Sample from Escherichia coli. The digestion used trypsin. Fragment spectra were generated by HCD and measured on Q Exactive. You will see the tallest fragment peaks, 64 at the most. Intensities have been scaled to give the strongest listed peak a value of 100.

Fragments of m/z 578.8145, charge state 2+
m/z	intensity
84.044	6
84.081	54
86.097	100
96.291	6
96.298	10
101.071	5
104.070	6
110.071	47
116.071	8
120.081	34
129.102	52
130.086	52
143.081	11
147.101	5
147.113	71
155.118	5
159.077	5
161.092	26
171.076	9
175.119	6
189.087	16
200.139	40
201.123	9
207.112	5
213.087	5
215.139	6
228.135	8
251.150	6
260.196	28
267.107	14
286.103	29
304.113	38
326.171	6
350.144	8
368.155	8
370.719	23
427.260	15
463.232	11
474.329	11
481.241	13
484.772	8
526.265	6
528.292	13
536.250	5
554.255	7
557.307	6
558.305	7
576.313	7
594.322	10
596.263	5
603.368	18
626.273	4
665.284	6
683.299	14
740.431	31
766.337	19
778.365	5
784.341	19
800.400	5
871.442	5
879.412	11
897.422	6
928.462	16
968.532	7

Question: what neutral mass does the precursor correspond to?
That works out to 1155.614 Da: (m/z − 1.00728) × 2.

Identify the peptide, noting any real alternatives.
TSDIHETIIK (prob. 0.99)

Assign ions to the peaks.
imm E-18	84.044
imm K-17	84.081
imm L/I	86.097
imm H	110.071
y1-18	129.102
y1-17	130.086
y1	147.113
a2	161.092
b2-18	171.076
b2	189.087
internal-TI	215.139
internal-IH	251.150
y2	260.196
internal-HE	267.107
b3-18	286.103
b3	304.113
internal-HET-18	350.144
internal-HET	368.155
y6^2	370.719
y7^2	427.260
y4	474.329
internal-IHET	481.241
y8^2	484.772
a5	526.265
y9^2	528.292
b5-18	536.250
b5	554.255
y5	603.368
b6-18	665.284
b6	683.299
y6	740.431
b7-18	766.337
b7	784.341
b8-18	879.412
b8	897.422
y8	968.532

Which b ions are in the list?
b2, b3, b5, b6, b7 and b8.